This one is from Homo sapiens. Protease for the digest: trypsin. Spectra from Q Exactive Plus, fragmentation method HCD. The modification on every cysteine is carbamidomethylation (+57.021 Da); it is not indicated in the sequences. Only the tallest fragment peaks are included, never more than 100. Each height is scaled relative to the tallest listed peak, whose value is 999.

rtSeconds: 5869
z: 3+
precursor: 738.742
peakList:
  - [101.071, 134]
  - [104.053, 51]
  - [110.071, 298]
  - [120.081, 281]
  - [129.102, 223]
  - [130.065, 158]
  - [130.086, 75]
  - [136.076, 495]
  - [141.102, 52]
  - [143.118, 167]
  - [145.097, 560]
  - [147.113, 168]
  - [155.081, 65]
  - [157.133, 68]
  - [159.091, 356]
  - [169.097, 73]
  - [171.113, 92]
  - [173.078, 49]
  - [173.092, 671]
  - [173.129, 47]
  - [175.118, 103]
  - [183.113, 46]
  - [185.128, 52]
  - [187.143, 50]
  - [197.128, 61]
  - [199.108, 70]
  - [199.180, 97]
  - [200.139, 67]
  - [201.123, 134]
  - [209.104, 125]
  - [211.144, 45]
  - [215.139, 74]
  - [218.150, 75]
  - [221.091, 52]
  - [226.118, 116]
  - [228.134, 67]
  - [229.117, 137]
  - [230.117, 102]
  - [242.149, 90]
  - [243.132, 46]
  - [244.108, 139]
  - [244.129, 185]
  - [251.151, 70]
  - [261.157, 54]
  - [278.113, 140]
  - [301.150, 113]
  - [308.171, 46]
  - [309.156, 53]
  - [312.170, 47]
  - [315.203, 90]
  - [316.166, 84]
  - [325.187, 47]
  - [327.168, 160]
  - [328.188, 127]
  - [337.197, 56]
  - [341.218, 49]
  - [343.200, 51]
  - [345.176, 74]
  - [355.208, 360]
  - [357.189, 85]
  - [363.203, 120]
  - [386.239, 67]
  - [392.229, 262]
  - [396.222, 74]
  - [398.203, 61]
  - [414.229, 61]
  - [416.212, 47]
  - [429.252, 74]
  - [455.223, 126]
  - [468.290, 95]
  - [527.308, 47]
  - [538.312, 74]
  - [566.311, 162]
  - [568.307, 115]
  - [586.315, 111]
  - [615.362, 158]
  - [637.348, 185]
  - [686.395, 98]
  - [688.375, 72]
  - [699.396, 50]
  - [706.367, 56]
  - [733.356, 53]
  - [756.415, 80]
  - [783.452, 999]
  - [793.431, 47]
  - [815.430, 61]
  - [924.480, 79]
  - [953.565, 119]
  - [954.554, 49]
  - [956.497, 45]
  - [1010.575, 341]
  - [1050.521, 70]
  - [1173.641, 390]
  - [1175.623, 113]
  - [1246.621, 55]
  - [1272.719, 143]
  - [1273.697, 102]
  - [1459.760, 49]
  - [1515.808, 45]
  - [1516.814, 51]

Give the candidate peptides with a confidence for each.
TAATAGIIGWVYGGIPAFIHAK [secure]

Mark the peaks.
110.071 = H immonium | 120.081 = F immonium | 129.102 = y1-H2O | 130.086 = y1-NH3 | 136.076 = Y immonium | 141.102 = int(PA-CO) | 143.118 = int(GI-CO) | 145.097 = a2 | 147.113 = y1 | 155.081 = b2-H2O | 159.091 = W immonium | 169.097 = int(PA) | 171.113 = int(GI) | 173.092 = b2 | 200.139 = y2-H2O | 201.123 = y2-NH3 | 209.104 = int(HA) | 211.144 = int(IP) | 218.150 = y2 | 221.091 = int(YG) | 226.118 = b3-H2O | 228.134 = int(GGI) | 242.149 = int(AGI) | 244.108 = int(GW) | 244.129 = b3 | 251.151 = int(IH) | 278.113 = int(YGG) | 301.150 = int(ATAG) | 316.166 = int(PAF) | 325.187 = int(GGIP) | 327.168 = b4-H2O | 337.197 = y3-H2O | 341.218 = int(GIIG) | 343.200 = int(TAGI) | 345.176 = b4 | 355.208 = y3 | 357.189 = int(IGW) | 392.229 = y7(2+) | 398.203 = b5-H2O | 416.212 = b5 | 429.252 = int(IPAF) | 455.223 = b6-H2O | 468.290 = y4 | 566.311 = int(PAFIH) | 568.307 = b7-H2O | 586.315 = b7 | 615.362 = y5 | 637.348 = int(PAFIHA) | 686.395 = y6 | 699.396 = b8 | 756.415 = b9 | 783.452 = y7 | 924.480 = b10-H2O | 953.565 = y9 | 1010.575 = y10 | 1173.641 = y11 | 1272.719 = y12 | 1515.808 = y14 | 1516.814 = y14 13C

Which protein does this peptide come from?
Complex I assembly factor TIMMDC1, mitochondrial (TIMMDC1, Q9NPL8), residues 80 to 101.

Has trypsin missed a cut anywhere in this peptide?
No site was missed.

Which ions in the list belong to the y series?
y1, y2, y3, y4, y5, y6, y7, y9, y10, y11, y12 and y14.